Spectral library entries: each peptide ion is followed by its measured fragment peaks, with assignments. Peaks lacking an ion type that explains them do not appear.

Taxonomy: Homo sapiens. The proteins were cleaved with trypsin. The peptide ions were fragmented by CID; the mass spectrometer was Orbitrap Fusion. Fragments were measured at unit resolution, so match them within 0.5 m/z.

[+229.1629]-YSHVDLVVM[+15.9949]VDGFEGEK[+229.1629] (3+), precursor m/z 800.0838
BEGIN PEAKS
1. 376.34|37 [y1]
2. 473.24|100 [b6^2+]
3. 505.39|22 [y2]
4. 562.38|86 [y3]
5. 563.41|33 [y3 isotope]
6. 617.31|10 [b3]
7. 673.33|12 [y4-H2O]
8. 691.33|63 [y4]
9. 695.06|71 [b10^2+]
10. 716.29|11 [b4]
11. 752.33|74 [b11^2+]
12. 781.04|55 [b12^2+]
13. 831.21|11 [b5]
14. 838.20|21 [y5]
15. 854.34|38 [b13^2+]
16. 895.25|54 [y6]
17. 919.11|97 [b14^2+]
18. 947.48|15 [b15^2+]
19. 1010.23|49 [y7]
20. 1043.29|26 [b7]
21. 1256.36|13 [y9]
END PEAKS
Match probability: 99%

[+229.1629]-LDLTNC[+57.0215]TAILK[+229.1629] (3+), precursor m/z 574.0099
BEGIN PEAKS
1. 376.29|99 [y1]
2. 377.27|34 [y1 isotope]
3. 387.99|13 [y5^2+]
4. 473.99|17 [b6^2+]
5. 489.43|30 [y2]
6. 490.33|9 [y2 isotope]
7. 616.52|44 [b9^2+]
8. 672.38|100 [b4]
END PEAKS
Match probability: 85%
Alternative assignments: [+229.1629]-C[+57.0215]ATLDTRALLK[+229.1629]: 15%

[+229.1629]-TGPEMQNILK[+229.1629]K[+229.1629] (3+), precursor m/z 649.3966
BEGIN PEAKS
1. 331.22|14 [b1]
2. 376.28|45 [y1]
3. 388.24|12 [b2]
4. 643.48|52 [p-H2O^3+]
5. 666.97|43 [y7^2+]
6. 733.71|48 [y2]
7. 780.08|48 [y9^2+]
8. 786.05|71 [b10^2+]
9. 808.56|100 [y10^2+]
10. 846.65|41 [y3]
11. 873.43|23 [b6]
END PEAKS
Match probability: 99%